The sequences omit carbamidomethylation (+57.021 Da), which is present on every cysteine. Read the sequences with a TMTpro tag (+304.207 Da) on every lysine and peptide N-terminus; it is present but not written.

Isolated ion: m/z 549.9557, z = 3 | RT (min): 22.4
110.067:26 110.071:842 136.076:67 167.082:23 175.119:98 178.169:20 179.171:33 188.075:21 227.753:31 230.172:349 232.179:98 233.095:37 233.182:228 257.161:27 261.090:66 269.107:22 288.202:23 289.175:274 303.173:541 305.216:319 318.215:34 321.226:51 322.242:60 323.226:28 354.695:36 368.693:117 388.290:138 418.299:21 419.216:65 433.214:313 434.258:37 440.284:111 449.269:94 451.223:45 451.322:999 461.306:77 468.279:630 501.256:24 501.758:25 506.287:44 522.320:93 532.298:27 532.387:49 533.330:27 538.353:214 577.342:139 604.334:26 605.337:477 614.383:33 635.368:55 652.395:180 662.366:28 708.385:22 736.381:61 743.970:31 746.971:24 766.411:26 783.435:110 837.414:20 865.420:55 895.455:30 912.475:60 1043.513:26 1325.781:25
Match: YHMEMNSK [99%]
Mods: only the fixed ones; Calculated monoisotopic mass: 1646.8406 Da; Precursor mass error: +2.8 ppm; Matched intensity: 70%; Bonds covered: 7 of 7; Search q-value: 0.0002
Assigned peaks:
- 451.322: y1
- 538.353: y2
- 652.395: y3
- 783.435: y4
- 912.475: y5
- 1043.513: y6
- 468.279: b1
- 605.337: b2
- 303.173: b2^2
- 736.381: b3
- 368.693: b3^2
- 865.420: b4
- 433.214: b4^2
- 635.368: y3-17
- 766.411: y4-17
- 895.455: y5-17
- 440.284: a1
- 577.342: a2
- 708.385: a3
- 233.095: int(ME-28)
- 261.090: int(ME)
- 269.107: int(HM)
- 110.071: Imm-H
- 136.076: Imm-Y
- 305.216: whole tag

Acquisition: Sample organism: Homo sapiens. Conditions of this sample: material: cells. The protease used was trypsin. Dissociation method: HCD.